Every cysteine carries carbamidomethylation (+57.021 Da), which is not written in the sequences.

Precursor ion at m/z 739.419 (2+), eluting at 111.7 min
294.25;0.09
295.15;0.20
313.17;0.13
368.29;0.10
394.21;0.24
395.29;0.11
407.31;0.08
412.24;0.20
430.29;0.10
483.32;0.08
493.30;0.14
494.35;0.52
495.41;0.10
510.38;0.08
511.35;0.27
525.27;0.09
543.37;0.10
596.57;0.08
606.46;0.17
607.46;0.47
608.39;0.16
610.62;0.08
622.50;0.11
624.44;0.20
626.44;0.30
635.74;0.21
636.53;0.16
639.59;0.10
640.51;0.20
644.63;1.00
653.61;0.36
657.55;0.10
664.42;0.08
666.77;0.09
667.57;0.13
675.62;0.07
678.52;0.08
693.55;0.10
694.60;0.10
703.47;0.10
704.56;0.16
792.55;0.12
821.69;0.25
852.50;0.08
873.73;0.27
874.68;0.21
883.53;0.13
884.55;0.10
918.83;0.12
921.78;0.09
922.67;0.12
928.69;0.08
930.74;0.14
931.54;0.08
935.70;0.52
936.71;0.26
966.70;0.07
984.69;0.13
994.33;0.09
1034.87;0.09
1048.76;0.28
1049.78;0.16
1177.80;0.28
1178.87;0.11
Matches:
  TAQELNTILSLFK	very strong, 99%
Chemical formula: C67H112N16O21 | Intensity explained: 49% | Cleavages seen: 9 of 12 | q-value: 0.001 | Taxon: Mesomycoplasma hyopneumoniae | Residues whose order the peaks leave open: T1-A2, T7-I8, F12-K13
Matched peaks: 294.25 [y2]; 407.31 [y3]; 494.35 [y4]; 607.46 [y5]; 821.69 [y7]; 935.70 [y8]; 1048.76 [y9]; 1177.80 [y10]; 653.61 [y11++]; 430.29 [b4]; 543.37 [b5]; 657.55 [b6]; 984.69 [b9]; 644.63 [y11-H2O++]; 412.24 [b4-H2O]; 966.70 [b9-H2O]; 525.27 [b5-H2O or y9++]; 495.41 [y4 13C]; 608.39 [y5 13C]; 936.71 [y8 13C]; 1049.78 [y9 13C]; 1178.87 [y10 13C]

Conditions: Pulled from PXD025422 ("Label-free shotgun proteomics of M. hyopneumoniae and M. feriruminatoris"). The study covers Mesomycoplasma hyopneumoniae 232 and Mycoplasma feriruminatoris. Whole-proteome label-free shotgun comparison of a slow-growing mycoplasma (M. hyopneumoniae) and a fast-growing one (M. feriruminatoris) to study proteome features linked to growth rate. Cells of each species were grown in their own medium, lysed with urea or SDS buffer, with two biological replicates per condition and species. Conditions of this sample: strain: 232; material: cells; medium: Hayflick medium without glucose with 0.5% sodium pyruvate; time: 48 h growth. enzyme=trypsin. Data were collected with CID fragmentation on LTQ Orbitrap Velos. Low-resolution MS/MS; allow 0.5 m/z on fragment masses.